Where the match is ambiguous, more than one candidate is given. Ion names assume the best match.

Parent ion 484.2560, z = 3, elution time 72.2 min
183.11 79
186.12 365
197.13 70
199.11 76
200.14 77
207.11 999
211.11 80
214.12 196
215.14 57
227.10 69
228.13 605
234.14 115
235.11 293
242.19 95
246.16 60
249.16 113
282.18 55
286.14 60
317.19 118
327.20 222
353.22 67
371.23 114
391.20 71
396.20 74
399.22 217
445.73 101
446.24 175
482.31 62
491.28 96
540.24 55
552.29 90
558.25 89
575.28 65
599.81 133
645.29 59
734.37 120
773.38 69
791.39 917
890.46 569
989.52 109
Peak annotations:
234.14  y2
491.28  y4
734.37  y7
791.39  y8
396.20  y8++
890.46  y9
445.73  y9++
989.52  y10
552.29  y11++
235.11  b2
773.38  y8-H2O
207.11  a2
186.12  internal NV-CO
200.14  internal LN-CO
214.12  internal NV
228.13  internal LN
327.20  internal LNV
391.20  internal YLN
Top hit: AYLNVVGGADKESK - near certain, 99%
PTMs: none | Formula: C63H103N17O22 | Error: -0.1 ppm | Cleavages seen: 8 of 13 | Precursor neutral mass: 1449.746 Da | Residues the ladder does not order: A1-Y2, G8-D10, K11-E12, S13-K14
Apparently also in the isolation window: KLEEAINREDYEEAAR, charge 4, m/z 484.74; its peaks: b2 242.19, y2 246.16, y3 317.19, b3 371.23, y4 446.24, y5 575.28

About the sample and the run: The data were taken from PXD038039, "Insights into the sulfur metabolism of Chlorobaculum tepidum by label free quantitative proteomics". Organism: Chlorobaculum tepidum TLS. Protease used: trypsin. Fragmentation technique: HCD.